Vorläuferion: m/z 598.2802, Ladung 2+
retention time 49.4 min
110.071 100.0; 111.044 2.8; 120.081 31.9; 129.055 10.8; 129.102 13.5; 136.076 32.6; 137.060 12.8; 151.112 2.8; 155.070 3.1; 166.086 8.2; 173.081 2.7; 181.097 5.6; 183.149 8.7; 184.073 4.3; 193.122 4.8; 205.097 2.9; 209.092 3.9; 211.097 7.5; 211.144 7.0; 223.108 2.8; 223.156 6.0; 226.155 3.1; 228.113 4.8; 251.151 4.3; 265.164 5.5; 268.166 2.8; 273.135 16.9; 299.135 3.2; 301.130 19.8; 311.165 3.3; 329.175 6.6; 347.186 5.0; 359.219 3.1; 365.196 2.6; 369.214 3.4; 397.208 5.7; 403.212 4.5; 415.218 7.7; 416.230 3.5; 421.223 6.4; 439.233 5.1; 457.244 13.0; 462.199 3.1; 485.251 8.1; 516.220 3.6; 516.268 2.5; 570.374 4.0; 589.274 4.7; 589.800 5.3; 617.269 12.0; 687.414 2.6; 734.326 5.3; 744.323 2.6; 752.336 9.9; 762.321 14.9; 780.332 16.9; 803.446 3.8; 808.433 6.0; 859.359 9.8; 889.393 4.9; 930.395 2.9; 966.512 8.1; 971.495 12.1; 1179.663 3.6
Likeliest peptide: HYTNTYHIF (98%)
Mods: none; Monoisotopic mass: 1194.5458 Da; Mass error: +0.0 ppm; Intensity explained: 52%; Bond coverage: 5 of 8; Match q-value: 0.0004; Organism: Homo sapiens; Measured neutral mass: 1194.546 Da
Assignments: 110.071 [immonium H]; 120.081 [immonium F]; 136.076 [immonium Y]; 166.086 [y1+]; 223.156 [HI-CO internal]; 251.151 [HI internal]; 273.135 [a2+]; 301.130 [b2+]; 416.230 [y3+]; 516.220 [b4+]; 589.274 [precursor-H2O++]; 617.269 [b5+]; 752.336 [a6+]; 762.321 [b6-H2O+]; 780.332 [b6+]

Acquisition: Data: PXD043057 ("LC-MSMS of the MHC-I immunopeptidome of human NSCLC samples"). Source organism: Homo sapiens. Experimental condition: material: lung tumor tissue; clinical group: non-small cell lung carcinoma; extract: MHC class I immunoprecipitation (W6/32), eluted peptides. No protease step here; the peptides were measured undigested. Instrument of acquisition: orbitrap.